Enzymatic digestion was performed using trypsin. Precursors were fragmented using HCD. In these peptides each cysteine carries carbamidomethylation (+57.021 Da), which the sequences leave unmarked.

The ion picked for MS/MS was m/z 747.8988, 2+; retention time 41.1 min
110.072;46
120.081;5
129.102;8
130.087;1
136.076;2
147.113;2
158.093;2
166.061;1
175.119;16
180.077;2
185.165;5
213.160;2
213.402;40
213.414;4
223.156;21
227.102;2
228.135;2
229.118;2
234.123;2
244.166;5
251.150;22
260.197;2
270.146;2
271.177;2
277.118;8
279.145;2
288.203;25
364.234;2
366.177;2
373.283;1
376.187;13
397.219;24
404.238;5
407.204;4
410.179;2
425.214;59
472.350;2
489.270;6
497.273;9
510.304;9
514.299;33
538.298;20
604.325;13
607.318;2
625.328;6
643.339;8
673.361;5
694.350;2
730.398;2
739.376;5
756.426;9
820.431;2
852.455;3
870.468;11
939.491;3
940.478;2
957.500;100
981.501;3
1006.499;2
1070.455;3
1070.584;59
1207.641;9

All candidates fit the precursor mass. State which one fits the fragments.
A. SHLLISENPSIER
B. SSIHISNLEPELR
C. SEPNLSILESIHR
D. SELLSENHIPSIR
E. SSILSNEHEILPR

B

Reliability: firm
Explained peaks: 175.119: y1, 288.203: y2, 514.299: y4, 643.339: y5, 756.426: y6, 870.468: y7, 957.500: y8, 1070.584: y9, 1207.641: y10, 604.325: y10^2+, 425.214: b4, 538.298: b5, 625.328: b6, 739.376: b7, 852.455: b8, 981.501: b9, 158.093: y1-17, 271.177: y2-17, 497.273: y4-17, 939.491: y8-18, 940.478: y8-17, 270.146: b3-18, 407.204: b4-18, 607.318: b6-18, 397.219: a4, 510.304: a5, 223.156: int(IH-28), 227.102: int(EP), 228.135: int(NL), 251.150: int(IH), 364.234: int(IHI), 110.072: H immonium